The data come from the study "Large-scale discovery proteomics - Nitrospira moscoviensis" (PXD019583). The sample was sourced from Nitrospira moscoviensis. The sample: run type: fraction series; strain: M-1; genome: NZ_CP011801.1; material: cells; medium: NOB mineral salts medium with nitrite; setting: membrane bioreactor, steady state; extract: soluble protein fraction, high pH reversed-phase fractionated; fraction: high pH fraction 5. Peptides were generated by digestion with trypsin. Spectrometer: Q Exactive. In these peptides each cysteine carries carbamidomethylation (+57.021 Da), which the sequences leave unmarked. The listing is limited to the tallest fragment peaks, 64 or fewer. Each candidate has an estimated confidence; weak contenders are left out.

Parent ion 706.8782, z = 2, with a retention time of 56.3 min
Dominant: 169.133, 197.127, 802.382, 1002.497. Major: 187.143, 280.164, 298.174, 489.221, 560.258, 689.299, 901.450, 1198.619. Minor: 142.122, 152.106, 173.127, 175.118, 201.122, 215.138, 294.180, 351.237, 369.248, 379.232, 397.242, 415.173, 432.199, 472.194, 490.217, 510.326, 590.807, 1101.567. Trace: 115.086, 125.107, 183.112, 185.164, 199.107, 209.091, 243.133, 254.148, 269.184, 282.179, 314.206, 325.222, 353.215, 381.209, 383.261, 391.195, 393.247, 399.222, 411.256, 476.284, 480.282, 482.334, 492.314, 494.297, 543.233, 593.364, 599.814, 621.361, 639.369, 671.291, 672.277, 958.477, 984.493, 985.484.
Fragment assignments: internal-VT-CO at 173.13, y1 at 175.12, internal-VT-H2O at 183.11, a2 at 187.14, b2-H2O at 197.13, internal-TP at 199.11, internal-VT at 201.12, b2 at 215.14, internal-IE at 243.13, internal-TPV-H2O at 280.16, b3-H2O at 294.18, internal-TPV at 298.17, internal-TVI at 314.21, a4 at 383.26, b4-H2O at 393.25, internal-PVTV at 397.24, internal-TPVT at 399.22, b4 at 411.26, y3-NH3 at 415.17, y3 at 432.20, y4-NH3 at 472.19, y4 at 489.22, b5-H2O at 494.30, internal-PVTVI at 510.33, y5-NH3 at 543.23, y5 at 560.26, y11-H2O 2+ at 590.81, b6-H2O at 593.36, y11 2+ at 599.81, internal-PVTVIE at 639.37, y6-H2O at 671.29, y6-NH3 at 672.28, y6 at 689.30, y7 at 802.38, y8 at 901.45, y9-H2O at 984.49, y9 at 1002.50, y10 at 1101.57, y11 at 1198.62
Candidate: LTPVTVIEAGPCR [confident]
Modified residues: only the fixed ones
Monoisotopic mass: 1411.7493 Da
Error: -5.3 ppm
Share of listed intensity explained: 77%
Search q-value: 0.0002
Source protein: Large ribosomal subunit protein uL3 (rplC, A0A0K2G9U3)
Order not shown by the fragments: L1-T2, P11-C12